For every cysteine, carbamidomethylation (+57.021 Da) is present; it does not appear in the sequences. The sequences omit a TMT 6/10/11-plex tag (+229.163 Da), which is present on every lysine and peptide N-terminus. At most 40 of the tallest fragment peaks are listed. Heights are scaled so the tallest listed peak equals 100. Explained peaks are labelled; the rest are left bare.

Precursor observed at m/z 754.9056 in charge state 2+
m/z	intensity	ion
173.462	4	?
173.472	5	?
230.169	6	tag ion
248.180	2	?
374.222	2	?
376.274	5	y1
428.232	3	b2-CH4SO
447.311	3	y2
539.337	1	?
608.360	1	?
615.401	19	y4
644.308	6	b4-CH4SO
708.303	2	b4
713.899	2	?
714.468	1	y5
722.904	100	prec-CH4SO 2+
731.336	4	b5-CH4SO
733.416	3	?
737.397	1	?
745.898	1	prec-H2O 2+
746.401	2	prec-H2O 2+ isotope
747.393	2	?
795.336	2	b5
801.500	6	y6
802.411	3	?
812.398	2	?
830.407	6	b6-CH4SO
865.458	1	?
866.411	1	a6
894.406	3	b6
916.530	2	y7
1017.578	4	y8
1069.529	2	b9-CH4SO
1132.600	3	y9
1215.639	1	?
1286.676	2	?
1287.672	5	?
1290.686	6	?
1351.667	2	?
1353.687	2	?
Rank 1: M(ox)DTDSVPAAK
Confidence: 99%
PTMs: oxidation on M1
Formula: C58[13C]8H111N13[15N]2O22S
Bond coverage: 8 of 9
Protein's organism: Chaetomium thermophilum
Stretches of unproven order: P7-A8

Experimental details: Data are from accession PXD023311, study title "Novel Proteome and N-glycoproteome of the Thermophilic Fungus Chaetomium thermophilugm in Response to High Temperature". The analysed material came from Thermochaetoides thermophila. The sample: strain: CGMCC 3.17990; material: mycelium; medium: CCM medium; time: 3 days growth; temperature: 30, 50 and 55 °C mixed in one TMT set; fraction: 7. The peptides come from proteins digested with trypsin. Peptides were fragmented with HCD and the spectra were recorded on Q Exactive Plus.